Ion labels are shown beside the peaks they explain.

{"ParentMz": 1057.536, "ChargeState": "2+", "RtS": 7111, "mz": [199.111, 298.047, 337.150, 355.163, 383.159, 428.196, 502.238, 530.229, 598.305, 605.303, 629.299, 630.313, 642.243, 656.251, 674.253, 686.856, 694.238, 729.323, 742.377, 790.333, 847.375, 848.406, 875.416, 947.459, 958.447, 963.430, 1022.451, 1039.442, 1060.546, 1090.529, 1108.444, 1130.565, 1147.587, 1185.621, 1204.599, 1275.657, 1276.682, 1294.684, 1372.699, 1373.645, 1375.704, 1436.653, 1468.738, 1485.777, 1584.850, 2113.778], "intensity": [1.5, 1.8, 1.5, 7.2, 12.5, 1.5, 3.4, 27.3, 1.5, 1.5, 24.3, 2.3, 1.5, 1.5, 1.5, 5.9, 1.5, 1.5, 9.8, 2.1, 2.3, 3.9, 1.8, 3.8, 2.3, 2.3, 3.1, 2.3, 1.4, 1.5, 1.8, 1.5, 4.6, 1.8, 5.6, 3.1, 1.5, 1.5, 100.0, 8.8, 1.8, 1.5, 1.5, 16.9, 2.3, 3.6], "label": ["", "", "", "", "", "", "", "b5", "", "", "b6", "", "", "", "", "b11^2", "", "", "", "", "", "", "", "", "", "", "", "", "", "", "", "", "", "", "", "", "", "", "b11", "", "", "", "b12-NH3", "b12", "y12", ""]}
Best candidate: QLC(cam)AGVRWMNRLGLM(ox)HR
Assignment confidence: tentative, 55%
Runners-up: QLC(cam)AGVRWM(ox)NRLGLMHR - doubtful, 15%
The site of the modification is ambiguous.
Measured neutral mass: 2113.057 Da

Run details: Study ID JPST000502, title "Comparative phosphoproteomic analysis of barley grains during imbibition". The study asks how after-ripening, which reduces grain dormancy, changes phosphosignaling in barley embryos during water imbibition. Freshly harvested and after-ripened half-grains were imbibed for 0, 1, 3 and 10 h, and the phosphoproteomes of the dissected embryos were compared. Conditions of this sample: organism: Hordeum vulgare; strain: Golden Promise; material: embryo; extract: phosphopeptide enrichment (HAMMOC, titania). The proteins had been digested by trypsin. The spectra were recorded on TripleTOF 5600.